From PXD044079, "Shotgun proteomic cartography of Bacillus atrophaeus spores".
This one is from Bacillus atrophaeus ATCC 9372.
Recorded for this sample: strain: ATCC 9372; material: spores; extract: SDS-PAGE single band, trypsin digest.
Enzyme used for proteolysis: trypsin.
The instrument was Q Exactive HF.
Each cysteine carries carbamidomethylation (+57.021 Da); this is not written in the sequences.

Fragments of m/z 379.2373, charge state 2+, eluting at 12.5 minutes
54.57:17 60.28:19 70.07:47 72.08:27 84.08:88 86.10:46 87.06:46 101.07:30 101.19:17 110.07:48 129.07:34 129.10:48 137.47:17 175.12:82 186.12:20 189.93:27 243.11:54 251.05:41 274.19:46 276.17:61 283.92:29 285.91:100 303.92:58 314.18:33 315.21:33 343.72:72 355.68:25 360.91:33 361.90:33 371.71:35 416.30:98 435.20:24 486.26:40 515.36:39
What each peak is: 175.12 = y1 | 416.30 = y3 | 515.36 = y4 | 315.21 = y5 2+ | 343.72 = y6 2+ | 129.07 = b2 | 243.11 = b3 | 101.07 = a2 | 72.08 = imm(V) | 84.08 = imm(K-NH3) | 86.10 = imm(L/I) | 87.06 = imm(N)
Best hit: AGNVLKR (99%)
Mods: none
Formula: C32H60N12O9
Calculated mass: 756.4606 Da
Cleavages seen: 5 of 6
From protein: acetate--CoA ligase (BATR1942_12650, A0ABM5M020)
Position in protein: 86-92